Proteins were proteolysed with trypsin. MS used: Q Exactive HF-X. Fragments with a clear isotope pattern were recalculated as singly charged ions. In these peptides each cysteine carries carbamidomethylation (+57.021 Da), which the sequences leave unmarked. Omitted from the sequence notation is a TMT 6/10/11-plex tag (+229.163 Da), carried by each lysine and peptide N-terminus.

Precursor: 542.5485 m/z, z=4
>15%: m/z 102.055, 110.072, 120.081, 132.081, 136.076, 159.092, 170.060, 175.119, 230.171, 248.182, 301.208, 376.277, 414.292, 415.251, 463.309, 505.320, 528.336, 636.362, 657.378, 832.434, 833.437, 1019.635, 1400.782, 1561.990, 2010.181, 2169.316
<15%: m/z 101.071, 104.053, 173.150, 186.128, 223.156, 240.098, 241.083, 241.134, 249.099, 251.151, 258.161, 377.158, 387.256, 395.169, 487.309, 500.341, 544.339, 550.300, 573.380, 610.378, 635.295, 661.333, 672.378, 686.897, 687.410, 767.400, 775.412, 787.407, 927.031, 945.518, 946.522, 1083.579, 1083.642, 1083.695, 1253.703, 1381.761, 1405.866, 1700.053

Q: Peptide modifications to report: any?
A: No, none to report.

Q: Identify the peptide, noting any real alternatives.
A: GQIEEQKEMMEK [99%]

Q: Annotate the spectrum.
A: [(101.071, "Imm-Q"), (102.055, "Imm-E"), (104.053, "Imm-M"), (230.171, "tag ion"), (376.277, "y1"), (387.256, "a2"), (415.251, "b2"), (487.309, "y2-H2O"), (500.341, "a3"), (505.320, "y2"), (528.336, "b3"), (636.362, "y3"), (657.378, "b4"), (767.400, "y4"), (1253.703, "y6"), (1381.761, "y7"), (1400.782, "b8")]

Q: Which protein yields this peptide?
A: Pre-mRNA-processing factor 6 (PRPF6, O94906), residues 716 to 727.

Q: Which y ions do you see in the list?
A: y1, y2, y3, y4, y6 and y7.